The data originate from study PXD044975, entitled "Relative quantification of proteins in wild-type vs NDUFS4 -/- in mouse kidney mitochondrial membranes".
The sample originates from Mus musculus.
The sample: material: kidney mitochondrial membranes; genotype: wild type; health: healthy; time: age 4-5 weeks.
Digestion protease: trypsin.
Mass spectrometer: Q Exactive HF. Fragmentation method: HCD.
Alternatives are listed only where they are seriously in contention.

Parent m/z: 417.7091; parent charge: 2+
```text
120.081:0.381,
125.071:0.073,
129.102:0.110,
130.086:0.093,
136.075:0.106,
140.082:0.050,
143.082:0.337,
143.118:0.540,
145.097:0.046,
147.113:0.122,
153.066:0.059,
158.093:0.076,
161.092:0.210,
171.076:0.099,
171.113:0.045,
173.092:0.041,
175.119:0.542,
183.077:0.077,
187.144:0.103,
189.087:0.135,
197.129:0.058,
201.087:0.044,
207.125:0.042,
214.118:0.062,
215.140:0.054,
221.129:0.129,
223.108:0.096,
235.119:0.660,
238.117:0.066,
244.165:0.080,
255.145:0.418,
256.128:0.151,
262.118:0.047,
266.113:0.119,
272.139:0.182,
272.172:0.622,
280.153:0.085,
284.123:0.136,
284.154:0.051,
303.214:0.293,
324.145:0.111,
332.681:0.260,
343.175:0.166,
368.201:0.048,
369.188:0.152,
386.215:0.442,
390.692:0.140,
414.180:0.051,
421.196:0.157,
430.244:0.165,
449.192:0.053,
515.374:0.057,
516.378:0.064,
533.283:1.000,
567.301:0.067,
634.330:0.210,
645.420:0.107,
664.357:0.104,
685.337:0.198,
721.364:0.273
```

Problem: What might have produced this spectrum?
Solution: [+42.0106]-ASTFNPR, confident

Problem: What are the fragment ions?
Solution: 175.119: y(1), 272.172: y(2), 386.215: y(3), 533.283: y(4), 634.330: y(5), 721.364: y(6), 201.087: b(2), 158.093: y(1)-NH3, 255.145: y(2)-NH3, 368.201: y(3)-H2O, 369.188: y(3)-NH3, 183.077: b(2)-H2O, 284.123: b(3)-H2O, 173.092: a(2), 161.092: int. ST-CO, 171.076: int. ST-H2O, 189.087: int. ST, 262.118: int. FN, 120.081: F immonium